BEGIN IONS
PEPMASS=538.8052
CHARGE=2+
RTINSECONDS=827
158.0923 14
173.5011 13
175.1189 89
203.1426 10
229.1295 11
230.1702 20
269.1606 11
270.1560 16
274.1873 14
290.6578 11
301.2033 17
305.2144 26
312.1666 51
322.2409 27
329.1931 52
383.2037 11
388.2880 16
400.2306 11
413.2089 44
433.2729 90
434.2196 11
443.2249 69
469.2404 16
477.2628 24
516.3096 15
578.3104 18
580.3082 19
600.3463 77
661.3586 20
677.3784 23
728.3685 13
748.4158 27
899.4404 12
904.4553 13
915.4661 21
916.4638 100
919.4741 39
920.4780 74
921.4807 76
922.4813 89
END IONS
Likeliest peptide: (+304.21)-GDTVAPGR (99%)
Molecular formula: C39[13C]7H78N12[15N]2O15; Precursor mass error: +1.1 ppm; Explained intensity: 32%; Cleavages seen: 5 of 7; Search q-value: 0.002; Order not shown by the fragments: G1-D2, P6-G7
Marked peaks:
| m/z | ion |
|---|---|
| 158.0923 | y1-NH3 |
| 175.1189 | y1 |
| 305.2144 | whole tag |
| 312.1666 | y3-NH3 |
| 329.1931 | y3 |
| 383.2037 | y4-NH3 |
| 400.2306 | y4 |
| 477.2628 | b2 |
| 578.3104 | b3 |
| 600.3463 | y6 |
| 677.3784 | b4 |
| 748.4158 | b5 |

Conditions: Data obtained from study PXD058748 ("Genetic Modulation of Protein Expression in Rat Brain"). The biological material was derived from Rattus norvegicus. Sample conditions: material: whole brain. Protease for the digest: trypsin. Fragment spectra were generated by HCD and measured on Orbitrap Fusion.